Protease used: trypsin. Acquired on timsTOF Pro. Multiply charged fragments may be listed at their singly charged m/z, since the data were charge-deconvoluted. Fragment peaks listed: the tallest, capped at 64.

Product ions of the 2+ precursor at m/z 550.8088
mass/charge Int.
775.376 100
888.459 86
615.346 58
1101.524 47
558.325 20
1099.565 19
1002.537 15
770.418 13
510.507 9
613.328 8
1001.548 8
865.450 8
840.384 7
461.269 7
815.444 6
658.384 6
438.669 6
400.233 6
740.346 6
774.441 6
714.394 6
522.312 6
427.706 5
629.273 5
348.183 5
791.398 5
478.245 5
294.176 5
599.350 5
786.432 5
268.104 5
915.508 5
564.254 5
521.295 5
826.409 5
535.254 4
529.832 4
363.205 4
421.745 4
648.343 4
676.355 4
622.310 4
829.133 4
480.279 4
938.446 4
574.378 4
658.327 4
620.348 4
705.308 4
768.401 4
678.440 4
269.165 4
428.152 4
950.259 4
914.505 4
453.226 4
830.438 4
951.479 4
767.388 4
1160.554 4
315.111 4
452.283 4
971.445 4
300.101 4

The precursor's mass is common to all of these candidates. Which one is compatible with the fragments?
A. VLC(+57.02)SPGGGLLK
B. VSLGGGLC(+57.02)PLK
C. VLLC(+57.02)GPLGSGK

Final answer: C, VLLC(+57.02)GPLGSGK. Match counts for b and y ions: 2 for A, 2 for B and 7 for C.

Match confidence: 0.99
Peaks accounted for: int C(+57.02)GP at 315.111, y4 at 348.183, y5 at 461.269, y6 at 558.325, y7 at 615.346, y8 at 775.376, y9 at 888.459, y10 at 1001.548